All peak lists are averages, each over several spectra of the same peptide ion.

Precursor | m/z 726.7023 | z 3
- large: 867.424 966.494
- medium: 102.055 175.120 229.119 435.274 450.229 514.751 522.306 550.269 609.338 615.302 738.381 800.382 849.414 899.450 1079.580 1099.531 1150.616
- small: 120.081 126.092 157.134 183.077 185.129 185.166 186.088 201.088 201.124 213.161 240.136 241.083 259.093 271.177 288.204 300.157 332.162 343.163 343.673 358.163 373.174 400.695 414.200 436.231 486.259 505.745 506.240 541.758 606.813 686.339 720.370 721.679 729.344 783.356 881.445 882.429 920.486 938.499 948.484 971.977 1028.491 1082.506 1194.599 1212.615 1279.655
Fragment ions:
immonium E	102.055
immonium F	120.081
internal AL-CO	157.134
y(1)	175.120
internal EA-H2O	183.077
internal AL	185.129
internal LV-CO	185.166
internal AN	186.088
internal EA	201.088
internal DL-CO	201.124
internal LV	213.161
internal DL	229.119
b(2)-H2O	240.136
internal EE-H2O	241.083
internal EE	259.093
y(2)-NH3	271.177
y(2)	288.204
internal VEA	300.157
internal NVE	343.163
b(6)^2	343.673
internal DLE	358.163
b(3)	373.174
b(7)^2	400.695
internal EANV	414.200
y(3)	435.274
b(8)^2	450.229
b(4)	486.259
b(9)-H2O^2	505.745
b(9)-NH3^2	506.240
b(9)^2	514.751
y(4)	522.306
b(10)-NH3^2	541.758
b(10)^2	550.269
b(11)^2	606.813
y(5)	609.338
b(5)	615.302
b(6)	686.339
y(6)-H2O	720.370
y(6)	738.381
b(7)-NH3	783.356
b(7)	800.382
y(7)-H2O	849.414
y(7)	867.424
b(8)-H2O	881.445
b(8)-NH3	882.429
b(8)	899.450
y(8)-H2O	948.484
y(8)	966.494
b(9)	1028.491
y(9)	1079.580
b(10)-NH3	1082.506
b(10)	1099.531
y(10)	1150.616
b(11)-H2O	1194.599
b(11)	1212.615
y(11)	1279.655
Sequence: [+42.0106]-KSDLEANVEALVEESSFLR (confident)
Mods: acetylation on the N-terminus
Chemical formula: C94H152N24O35
Matched intensity: 96%
Bonds covered: 16 of 18
From protein: Keratin, type II cuticular Hb5 (KRT85, P78386)
Residues: 239-257

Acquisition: The sample is from Homo sapiens. The method of fragmentation was HCD.